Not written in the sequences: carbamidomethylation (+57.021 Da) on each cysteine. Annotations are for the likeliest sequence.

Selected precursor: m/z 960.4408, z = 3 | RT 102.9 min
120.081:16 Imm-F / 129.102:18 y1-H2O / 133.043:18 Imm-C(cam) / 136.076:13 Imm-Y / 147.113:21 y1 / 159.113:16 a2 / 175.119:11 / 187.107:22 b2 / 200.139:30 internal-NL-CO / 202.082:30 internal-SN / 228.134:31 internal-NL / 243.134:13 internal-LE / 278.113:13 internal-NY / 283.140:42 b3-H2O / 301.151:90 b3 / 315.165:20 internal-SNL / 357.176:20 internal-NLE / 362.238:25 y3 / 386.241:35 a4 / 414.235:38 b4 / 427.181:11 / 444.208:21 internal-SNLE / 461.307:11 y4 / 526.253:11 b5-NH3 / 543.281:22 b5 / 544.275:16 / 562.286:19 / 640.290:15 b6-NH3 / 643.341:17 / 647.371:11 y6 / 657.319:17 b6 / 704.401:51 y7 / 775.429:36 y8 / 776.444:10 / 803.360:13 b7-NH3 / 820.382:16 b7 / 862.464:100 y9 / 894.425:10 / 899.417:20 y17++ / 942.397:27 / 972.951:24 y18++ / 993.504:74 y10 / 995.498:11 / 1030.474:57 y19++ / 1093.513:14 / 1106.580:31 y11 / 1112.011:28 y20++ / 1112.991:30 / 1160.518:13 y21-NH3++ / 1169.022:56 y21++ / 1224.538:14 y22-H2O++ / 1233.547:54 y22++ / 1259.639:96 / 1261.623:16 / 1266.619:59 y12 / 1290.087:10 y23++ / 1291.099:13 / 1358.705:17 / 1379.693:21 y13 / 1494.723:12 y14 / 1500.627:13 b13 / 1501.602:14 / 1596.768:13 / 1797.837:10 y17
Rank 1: VSNLENYDFSDTDICLMSAGGEVSKK - 0.99
PTMs: only the fixed ones
Chemical formula: C121H191N31O46S2
Calculated monoisotopic mass: 2878.3001 Da
Intensity explained: 79%
Backbone bonds with an ion: 20 of 25
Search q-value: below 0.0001
Residues whose order the peaks leave open: V1-S2, S10-T12, G21-E22, S24-K25

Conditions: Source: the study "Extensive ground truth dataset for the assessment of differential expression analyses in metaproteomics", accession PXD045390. The digesting enzyme was trypsin. Fragmentation: HCD; instrument: Orbitrap Exploris 480.